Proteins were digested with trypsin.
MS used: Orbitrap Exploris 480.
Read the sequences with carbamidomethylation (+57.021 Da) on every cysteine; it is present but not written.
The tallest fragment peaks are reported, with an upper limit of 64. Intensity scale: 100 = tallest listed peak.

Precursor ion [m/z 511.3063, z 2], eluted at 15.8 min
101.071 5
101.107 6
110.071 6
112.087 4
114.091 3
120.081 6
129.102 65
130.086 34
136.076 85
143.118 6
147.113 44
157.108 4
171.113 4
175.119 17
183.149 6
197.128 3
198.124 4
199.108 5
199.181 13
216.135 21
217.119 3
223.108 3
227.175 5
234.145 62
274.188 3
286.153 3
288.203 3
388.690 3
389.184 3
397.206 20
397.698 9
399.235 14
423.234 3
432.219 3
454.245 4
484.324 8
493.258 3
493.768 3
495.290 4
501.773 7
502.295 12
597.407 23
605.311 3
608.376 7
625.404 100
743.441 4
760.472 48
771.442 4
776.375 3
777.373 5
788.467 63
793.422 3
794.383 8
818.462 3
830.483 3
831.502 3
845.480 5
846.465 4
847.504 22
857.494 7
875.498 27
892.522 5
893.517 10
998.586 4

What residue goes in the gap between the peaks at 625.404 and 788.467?
The separation is 163.063, consistent with tyrosine (Y) at residue mass 163.063.

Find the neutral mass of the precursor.
Applying (m/z − 1.00728) × 2 yields 1020.598 Da.

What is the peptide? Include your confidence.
{"RIELLYSK": "95%"}

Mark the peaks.
625.404 b5, 136.076 immonium Y, 129.102 y1-18, 788.467 b6, 234.145 y2, 760.472 a6, 147.113 y1, 130.086 y1-17, 875.498 b7, 597.407 a5, 847.504 a7, 216.135 y2-18, 397.206 y3, 399.235 b3, 199.181 LL-28 internal, 502.295 precursor-18^2, 857.494 b7-18, 608.376 b5-17, 101.107 immonium K, 227.175 LL internal, 495.290 b4-17, 771.442 b6-17, 112.087 immonium R-17, 217.119 y2-17

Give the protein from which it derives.
FACT complex subunit SPT16 (SPT16, P32558), residues 14 to 21.

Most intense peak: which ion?
m/z 625.404 corresponds to b5, i.e. the first 5 residues (RIELL), charge 1+.

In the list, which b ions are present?
b3, b5, b6 and b7.